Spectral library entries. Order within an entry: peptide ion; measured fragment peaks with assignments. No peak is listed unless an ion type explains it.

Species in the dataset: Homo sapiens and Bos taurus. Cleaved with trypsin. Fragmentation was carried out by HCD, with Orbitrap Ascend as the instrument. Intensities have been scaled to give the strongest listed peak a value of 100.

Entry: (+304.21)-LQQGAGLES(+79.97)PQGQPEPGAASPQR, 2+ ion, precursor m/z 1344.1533
[175.118, 21] y1
[305.212, 16] cleaved tag
[383.200, 21] y3-NH3
[390.301, 19] a1
[400.227, 16] y3
[418.296, 48] b1
[487.257, 20] y4
[546.353, 36] b2
[558.293, 12] y5
[674.410, 21] b3
[731.431, 16] b4
[766.376, 9] y8-NH3
[783.403, 99] y8
[802.469, 28] b5
[859.487, 16] b6
[894.434, 8] y9-H2O
[972.568, 34] b7
[1009.498, 85] y10
[1101.612, 28] b8
[1170.637, 50] b9-H3PO4
[1194.577, 19] y12
[1335.641, 33] p-NH3++
[1402.662, 11] y14-NH3
[1419.684, 72] y14
[1420.690, 100] y14 isotope
[1580.813, 12] b13-H3PO4
[1678.789, 12] b13
[1806.902, 10] b15-H3PO4
Confidence: secure

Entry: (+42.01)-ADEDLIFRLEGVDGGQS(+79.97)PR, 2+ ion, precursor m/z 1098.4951
[120.079, 17] immonium F
[158.091, 8] y1-NH3
[175.117, 32] y1
[255.143, 11] y2-NH3
[272.169, 100] y2
[358.121, 8] b3
[360.099, 24] internal DED
[473.146, 24] b4
[583.289, 60] y6-H3PO4
[586.230, 11] b5
[681.268, 15] y6
[699.306, 7] b6
[813.431, 17] y15-H3PO4++
[854.396, 14] y9-H3PO4
[935.461, 10] y17-H3PO4++
[1049.499, 24] p-H3PO4++
[1089.979, 13] p-NH3++
[1244.628, 17] b10
[1400.683, 9] b12
[1497.699, 8] y13
[1515.713, 28] b13
[1826.849, 14] b17-H3PO4
Confidence: secure

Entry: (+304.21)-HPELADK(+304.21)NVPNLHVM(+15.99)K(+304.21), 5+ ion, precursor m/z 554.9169
[199.106, 19] internal PE-CO
[212.100, 7] internal PN
[221.638, 7] b1++
[227.101, 24] internal PE
[305.212, 14] cleaved tag
[334.685, 37] b3++
[391.229, 10] b4++
[414.272, 29] a1
[417.740, 7] y4++
[442.268, 100] b1
[451.313, 17] y1
[467.272, 11] b7+++
[505.291, 15] b8+++
[534.352, 18] y2-CH4SO
[538.310, 20] b9+++
[542.116, 11] p-CH4SO^5
[542.318, 21] p-CH4SO^5 isotope
[542.521, 9] p-CH4SO^5 2nd isotope
[551.514, 6] p-NH3^5
[579.830, 40] y7++
[598.351, 13] y2
[602.026, 6] y10+++
[640.366, 11] y11+++
[686.381, 7] y9++
[697.419, 9] y3
[701.742, 29] y13+++
[733.407, 6] internal ADK(+304.21)N
[777.115, 7] y15+++
[806.955, 8] b9++
Confidence: secure

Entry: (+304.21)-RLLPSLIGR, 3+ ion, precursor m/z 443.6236
[158.092, 24] y1-NH3
[175.117, 41] y1
[185.091, 7] internal PS
[215.117, 17] y2-NH3
[231.161, 22] b1++
[232.137, 11] y2
[305.213, 15] cleaved tag
[321.697, 21] y6++
[328.192, 8] y3-NH3
[344.241, 9] b3++
[345.223, 10] y3
[436.288, 10] b5++
[437.617, 11] p-H2O+++
[458.303, 11] y4
[492.825, 33] b6++
[545.332, 24] y5
[549.366, 18] b7++
[557.366, 47] b2-NH3
[577.874, 20] b8++
[624.374, 9] y6-H2O
[625.361, 7] y6-NH3
[642.386, 100] y6
[670.448, 23] b3-NH3
[755.463, 16] y7
[868.558, 29] y8
Confidence: secure